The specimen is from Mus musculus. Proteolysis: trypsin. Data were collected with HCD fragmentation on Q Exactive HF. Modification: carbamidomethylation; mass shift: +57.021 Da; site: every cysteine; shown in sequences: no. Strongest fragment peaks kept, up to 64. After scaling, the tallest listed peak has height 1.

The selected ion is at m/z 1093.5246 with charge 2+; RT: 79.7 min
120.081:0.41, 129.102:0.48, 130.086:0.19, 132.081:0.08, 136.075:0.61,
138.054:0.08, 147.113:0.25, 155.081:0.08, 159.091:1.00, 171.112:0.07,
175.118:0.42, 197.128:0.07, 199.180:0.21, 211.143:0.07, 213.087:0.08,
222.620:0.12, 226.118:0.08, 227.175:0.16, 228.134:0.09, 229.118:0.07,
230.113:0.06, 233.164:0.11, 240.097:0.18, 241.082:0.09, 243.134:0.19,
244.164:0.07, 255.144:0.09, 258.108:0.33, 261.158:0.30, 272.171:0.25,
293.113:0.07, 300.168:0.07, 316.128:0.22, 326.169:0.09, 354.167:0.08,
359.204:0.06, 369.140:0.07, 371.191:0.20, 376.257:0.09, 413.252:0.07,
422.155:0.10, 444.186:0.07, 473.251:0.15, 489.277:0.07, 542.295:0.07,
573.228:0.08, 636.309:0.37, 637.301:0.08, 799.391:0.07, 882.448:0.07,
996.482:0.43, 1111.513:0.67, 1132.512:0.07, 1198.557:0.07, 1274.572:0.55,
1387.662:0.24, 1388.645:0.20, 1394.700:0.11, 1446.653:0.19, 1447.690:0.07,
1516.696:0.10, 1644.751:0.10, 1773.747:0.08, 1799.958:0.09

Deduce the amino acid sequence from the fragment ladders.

From precursor m/z 1093.5246 and charge 2+, the neutral mass comes to 2185.035 Da.

Take water plus a proton (19.018) as the start and read the y series from the C-terminus:
y1 175.118: +156.100 = R
y2 272.171: +97.053 = P
y3 359.204: +87.033 = S
y4 473.251: +114.047 = N
y5 636.309: +163.058 = Y
y7 882.448: +246.139 = a mass that would fit F + V
y8 996.482: +114.034 = N
y9 1111.513: +115.031 = a mass that would fit D
y10 1274.572: +163.059 = Y
y11 1387.662: +113.090 = L/I
y12 1516.696: +129.034 = E
y13 1644.751: +128.055 = Q
From the last y ion to the whole peptide (MH+): 541.29 = a gap that this step does not resolve

From a start of one proton (1.007), the b ions read from the N-terminal end:
b2 227.175: +226.168 = a mass that would fit L/I + L/I
b3 413.252: +186.077 = W
b4 542.295: +129.043 = E
b6 799.391: +257.096 = a mass that would fit C(+57.02) + P, or E + Q

From these steps alone: {226.168}WEQELY{115.031}N{246.139}YNSPR. Leu and Ile weigh the same, so both are written L.

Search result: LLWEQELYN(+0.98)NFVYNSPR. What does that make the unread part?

LL accounts for the 226.168 gap (calc. 226.168).
N(+0.98) accounts for the 115.031 gap (calc. 115.027).
FV accounts for the 246.139 gap (calc. 246.137).
Peptide mass: 2185.048 Da (calculated).

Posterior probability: 0.98
Peak identities: 120.08 immonium F, 136.08 immonium Y, 159.09 immonium W, 175.12 y1, 199.18 a2, 227.18 b2, 230.11 internal EQ-CO, 240.10 internal EQ-H2O, 243.13 internal EL, 255.14 y2-NH3, 258.11 internal EQ, 272.17 y2, 300.17 internal LW, 316.13 internal WE, 359.20 y3, 371.19 internal QEL, 413.25 b3, 444.19 internal WEQ, 473.25 y4, 542.30 b4, 573.23 internal WEQE, 636.31 y5, 799.39 b6, 882.45 y7, 996.48 y8, 1111.51 y9, 1274.57 y10, 1387.66 y11, 1516.70 y12, 1644.75 y13